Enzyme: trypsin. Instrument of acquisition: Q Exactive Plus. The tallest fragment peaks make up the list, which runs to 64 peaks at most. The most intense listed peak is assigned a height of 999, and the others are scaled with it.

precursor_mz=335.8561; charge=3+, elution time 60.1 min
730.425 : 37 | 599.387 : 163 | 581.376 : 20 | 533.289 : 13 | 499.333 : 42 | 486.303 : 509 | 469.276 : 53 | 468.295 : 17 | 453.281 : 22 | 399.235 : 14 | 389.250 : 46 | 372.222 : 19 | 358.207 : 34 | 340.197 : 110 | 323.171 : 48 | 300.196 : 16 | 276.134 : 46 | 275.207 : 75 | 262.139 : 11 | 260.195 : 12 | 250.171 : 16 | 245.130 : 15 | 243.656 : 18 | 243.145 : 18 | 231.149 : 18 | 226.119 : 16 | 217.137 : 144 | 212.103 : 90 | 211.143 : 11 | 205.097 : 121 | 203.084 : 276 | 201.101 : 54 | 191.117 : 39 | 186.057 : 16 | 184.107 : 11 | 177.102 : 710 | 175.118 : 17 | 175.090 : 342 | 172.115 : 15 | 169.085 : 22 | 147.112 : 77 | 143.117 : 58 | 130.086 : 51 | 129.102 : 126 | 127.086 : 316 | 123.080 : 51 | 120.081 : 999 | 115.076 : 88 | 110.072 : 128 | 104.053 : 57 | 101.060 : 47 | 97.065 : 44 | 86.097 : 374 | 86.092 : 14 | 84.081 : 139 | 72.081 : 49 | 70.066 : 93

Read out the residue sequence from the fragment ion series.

Charge 3+ and m/z 335.8561 put the neutral mass of the precursor at 1004.546 Da.

y series, C-terminal end first, starting from the mass of water plus a proton (19.018):
y1 147.112: +128.094 = K
y2 275.207: +128.095 = K
y3 389.250: +114.043 = N
y4 486.303: +97.053 = P
y5 599.387: +113.084 = L/I
y6 730.425: +131.038 = M
Remaining mass between the last y ion and MH+: 275.13 = a gap (could be F + Q, or K + M(+15.99), in either order)

b ladder, starting at 1.007 for a proton, read from the N-terminus:
b2 205.097: +204.090 = a gap (could be F + G, in either order)
b3 276.134: +71.037 = A

Putting the steps together: <204.090>AMLPNKK. This is not a full sequence. Mass does not tell L from I, so L stands for either.

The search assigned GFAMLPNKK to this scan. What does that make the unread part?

204.090 Da is GF, whose residues add up to 204.090.
The whole peptide comes to 1004.548 Da, against 1004.546 measured.

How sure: 0.99
Interpreted peaks: immonium P at 70.07; immonium K-NH3 at 84.08; immonium L/I at 86.10; immonium M at 104.05; immonium F at 120.08; y1-H2O at 129.10; y1-NH3 at 130.09; y1 at 147.11; int. AM-CO at 175.09; a2 at 177.10; int. PN-CO at 184.11; int. AM at 203.08; b2 at 205.10; int. LP at 211.14; int. PN at 212.10; int. ML-CO at 217.14; int. NK at 243.15; y4^2+ at 243.66; int. ML at 245.13; y2 at 275.21; b3 at 276.13; y5^2+ at 300.20; int. PNK at 340.20; y3-NH3 at 372.22; y3 at 389.25; int. LPNK at 453.28; y4-H2O at 468.30; y4-NH3 at 469.28; y4 at 486.30; y5 at 599.39; y6 at 730.43